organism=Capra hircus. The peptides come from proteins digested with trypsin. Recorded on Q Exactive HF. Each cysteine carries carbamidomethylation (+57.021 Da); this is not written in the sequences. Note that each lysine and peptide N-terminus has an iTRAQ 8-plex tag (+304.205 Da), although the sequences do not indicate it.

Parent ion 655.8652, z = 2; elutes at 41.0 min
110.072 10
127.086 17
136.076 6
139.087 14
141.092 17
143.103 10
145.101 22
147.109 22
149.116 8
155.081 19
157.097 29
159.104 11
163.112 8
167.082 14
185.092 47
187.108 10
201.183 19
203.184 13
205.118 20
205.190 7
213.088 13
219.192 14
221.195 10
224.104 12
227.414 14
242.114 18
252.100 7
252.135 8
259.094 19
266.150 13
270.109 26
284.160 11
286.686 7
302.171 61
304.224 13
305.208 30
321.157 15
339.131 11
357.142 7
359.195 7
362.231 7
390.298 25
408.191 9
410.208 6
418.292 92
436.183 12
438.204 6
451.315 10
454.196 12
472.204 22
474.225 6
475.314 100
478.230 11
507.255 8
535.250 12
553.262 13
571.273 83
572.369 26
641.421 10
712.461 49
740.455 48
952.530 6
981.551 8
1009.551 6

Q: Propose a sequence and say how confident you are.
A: LGPPAPN[+0.9840]GPSV
How sure: 98%

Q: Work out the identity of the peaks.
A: y2 = 205.118; y3 = 302.171; y4 = 359.195; y5 = 474.225; y6 = 571.273; b1 = 418.292; b2 = 475.314; b3 = 572.369; b5 = 740.455; b7 = 952.530; b8 = 1009.551; y2-H2O = 187.108; y3-H2O = 284.160; y6-H2O = 553.262; a1 = 390.298; a5 = 712.461; internal-GP-CO = 127.086; internal-GP = 155.081; internal-PS-CO = 157.097; internal-PS-H2O = 167.082; internal-PS = 185.092; internal-PN[+0.9840] = 213.088; internal-GPS-H2O = 224.104; internal-GPS = 242.114; internal-GPP = 252.135; internal-PPA = 266.150; internal-PN[+0.9840]G = 270.109; internal-PPAPN[+0.9840] = 478.230; internal-PPAPN[+0.9840]G = 535.250

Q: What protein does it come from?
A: TSC22 domain family member 4 (A0A8C2S4H4), residues 404 to 414; the same sequence is also encoded elsewhere (other genes: 2).

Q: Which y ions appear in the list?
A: y2, y3, y4, y5 and y6.

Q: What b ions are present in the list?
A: b1, b2, b3, b5, b7 and b8.